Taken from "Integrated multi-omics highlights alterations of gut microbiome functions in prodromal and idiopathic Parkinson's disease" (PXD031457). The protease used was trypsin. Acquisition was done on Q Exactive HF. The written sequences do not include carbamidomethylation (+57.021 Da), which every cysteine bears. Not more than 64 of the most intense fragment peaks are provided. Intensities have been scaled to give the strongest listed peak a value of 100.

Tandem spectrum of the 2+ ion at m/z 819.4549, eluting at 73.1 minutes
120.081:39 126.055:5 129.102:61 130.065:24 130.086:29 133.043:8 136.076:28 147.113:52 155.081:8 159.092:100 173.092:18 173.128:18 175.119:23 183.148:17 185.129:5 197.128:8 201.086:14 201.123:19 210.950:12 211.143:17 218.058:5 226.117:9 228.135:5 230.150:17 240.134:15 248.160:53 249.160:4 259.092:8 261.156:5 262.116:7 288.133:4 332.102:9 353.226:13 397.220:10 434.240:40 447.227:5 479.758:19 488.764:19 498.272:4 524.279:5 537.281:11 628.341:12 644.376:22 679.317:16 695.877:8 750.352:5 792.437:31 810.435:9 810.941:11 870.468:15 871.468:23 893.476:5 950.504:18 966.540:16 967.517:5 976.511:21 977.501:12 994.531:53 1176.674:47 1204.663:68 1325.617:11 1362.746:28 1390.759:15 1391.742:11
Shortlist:
1. RPVPLNDTTPLWTK (firm)
PTMs: none
Formula: C75H120N20O21
Calculated monoisotopic mass: 1636.8937 Da
Precursor mass error: +0.9 ppm
Explained intensity: 60%
Backbone bonds with an ion: 7 of 13
Neutral mass: 1636.895 Da
Peak labels: {"159.092": "imm W", "1204.663": "b11", "129.102": "y1-H2O", "248.160": "y2", "994.531": "b9", "147.113": "y1", "1176.674": "a11", "434.240": "y3", "792.437": "b7", "130.086": "y1-NH3", "644.376": "y5", "976.511": "b9-H2O", "488.764": "b9-H2O 2+", "183.148": "int(PL-CO)", "230.150": "y2-H2O", "211.143": "int(PL)", "966.540": "a9", "353.226": "b3", "977.501": "b9-NH3", "810.941": "precursor-NH3 2+", "397.220": "int(PLW)", "197.128": "int(PV)", "695.877": "b12 2+", "893.476": "b8", "228.135": "int(LN)", "288.133": "int(WT)", "498.272": "int(TPLW)"}